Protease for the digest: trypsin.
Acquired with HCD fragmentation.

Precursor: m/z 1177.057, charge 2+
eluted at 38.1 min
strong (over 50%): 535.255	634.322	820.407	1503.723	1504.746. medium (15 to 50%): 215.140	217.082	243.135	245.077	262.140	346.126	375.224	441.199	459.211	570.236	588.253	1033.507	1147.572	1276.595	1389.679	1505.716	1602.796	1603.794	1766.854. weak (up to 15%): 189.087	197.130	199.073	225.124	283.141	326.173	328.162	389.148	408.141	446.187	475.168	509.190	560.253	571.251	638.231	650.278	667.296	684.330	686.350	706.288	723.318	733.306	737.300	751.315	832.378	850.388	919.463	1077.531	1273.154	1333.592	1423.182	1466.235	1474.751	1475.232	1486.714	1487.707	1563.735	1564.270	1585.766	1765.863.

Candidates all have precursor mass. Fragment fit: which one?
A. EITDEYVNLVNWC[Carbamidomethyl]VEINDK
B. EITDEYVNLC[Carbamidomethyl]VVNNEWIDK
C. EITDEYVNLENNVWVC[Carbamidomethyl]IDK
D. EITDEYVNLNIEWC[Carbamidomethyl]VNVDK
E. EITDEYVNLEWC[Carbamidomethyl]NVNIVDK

C, sequence EITDEYVNLENNVWVC[Carbamidomethyl]IDK. Ion types: b and y; matched: 12 for A, 13 for B, 19 for C, 12 for D and 13 for E.

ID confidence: 99%
Peaks accounted for: 535.255 (y4) | 820.407 (y6) | 1503.723 (y12) | 634.322 (y5) | 1276.595 (y10) | 346.126 (internal TDE) | 1603.794 (y13 iso1) | 215.140 (a2) | 262.140 (y2) | 1147.572 (y9) | 1602.796 (y13) | 217.082 (internal TD) | 1389.679 (y11) | 588.253 (b5) | 570.236 (b5-H2O) | 245.077 (internal DE) | 375.224 (y3) | 441.199 (b4-H2O) | 1766.854 (y14 iso1) | 1033.507 (y8) | 243.135 (b2) | 459.211 (b4) | 509.190 (internal TDEY) | 751.315 (b6) | 919.463 (y7) | 733.306 (b6-H2O) | 1765.863 (y14) | 850.388 (b7) | 408.141 (internal DEY) | 1487.707 (y12-NH3 iso1) | 446.187 (internal WVC[Carbamidomethyl]) | 189.087 (internal TD-CO) | 560.253 (a5) | 723.318 (a6) | 328.162 (internal NNV) | 326.173 (b3-H2O) | 199.073 (internal TD-H2O) | 686.350 (y11-H2O^2+) | 225.124 (b2-H2O) | 832.378 (b7-H2O) | 1585.766 (y13-NH3) | 389.148 (internal C[Carbamidomethyl]ID) | 1486.714 (y12-NH3) | 1077.531 (b9)